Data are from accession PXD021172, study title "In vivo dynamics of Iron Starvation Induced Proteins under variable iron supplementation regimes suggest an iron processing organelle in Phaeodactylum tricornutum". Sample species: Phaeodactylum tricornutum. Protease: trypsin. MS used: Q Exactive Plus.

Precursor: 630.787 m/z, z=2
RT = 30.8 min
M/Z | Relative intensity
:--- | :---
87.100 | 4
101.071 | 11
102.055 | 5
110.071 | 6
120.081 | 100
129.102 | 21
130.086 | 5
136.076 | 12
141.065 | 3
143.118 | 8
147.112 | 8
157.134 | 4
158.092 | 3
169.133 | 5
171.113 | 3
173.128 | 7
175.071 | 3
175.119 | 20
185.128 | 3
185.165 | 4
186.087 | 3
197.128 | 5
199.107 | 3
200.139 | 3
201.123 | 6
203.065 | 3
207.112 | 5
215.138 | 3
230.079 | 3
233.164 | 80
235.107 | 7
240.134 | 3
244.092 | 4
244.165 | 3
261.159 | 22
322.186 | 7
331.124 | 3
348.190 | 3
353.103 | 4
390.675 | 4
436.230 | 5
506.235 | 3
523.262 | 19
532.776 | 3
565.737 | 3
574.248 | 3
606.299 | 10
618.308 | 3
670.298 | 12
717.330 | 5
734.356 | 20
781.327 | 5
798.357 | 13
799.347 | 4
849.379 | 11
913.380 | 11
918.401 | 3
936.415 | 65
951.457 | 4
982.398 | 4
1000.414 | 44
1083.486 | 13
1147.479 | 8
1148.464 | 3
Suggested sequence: IFSDQM[Oxidation]SNFR
How sure: secure, 99%
Modified residues: oxidation on M6; Molecular formula: C54H81N15O18S; Backbone bonds with an ion: 9 of 9; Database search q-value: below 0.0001; Source protein: Uncharacterized protein (PHATRDRAFT_50026, B7GCN8); Position in protein: 355-364; Species: Phaeodactylum tricornutum; Precursor neutral mass: 1259.559 Da
Explained peaks:
- 175.119: y1
- 322.186: y2
- 436.230: y3
- 523.262: y4
- 670.298: y5
- 798.357: y6
- 913.380: y7
- 1000.414: y8
- 1147.479: y9
- 574.248: y9++
- 261.159: b2
- 348.190: b3
- 158.092: y1-NH3
- 506.235: y4-NH3
- 606.299: y5-CH4SO
- 734.356: y6-CH4SO
- 781.327: y6-NH3
- 390.675: y6-H2O++
- 849.379: y7-CH4SO
- 936.415: y8-CH4SO
- 982.398: y8-H2O
- 1083.486: y9-CH4SO
- 565.737: y9-NH3++
- 233.164: a2
- 175.071: int(SD-CO)
- 203.065: int(SD)
- 207.112: int(FS-CO)
- 235.107: int(FS)
- 244.092: int(DQ)
- 331.124: int(SDQ)
- 101.071: imm Q
- 120.081: imm F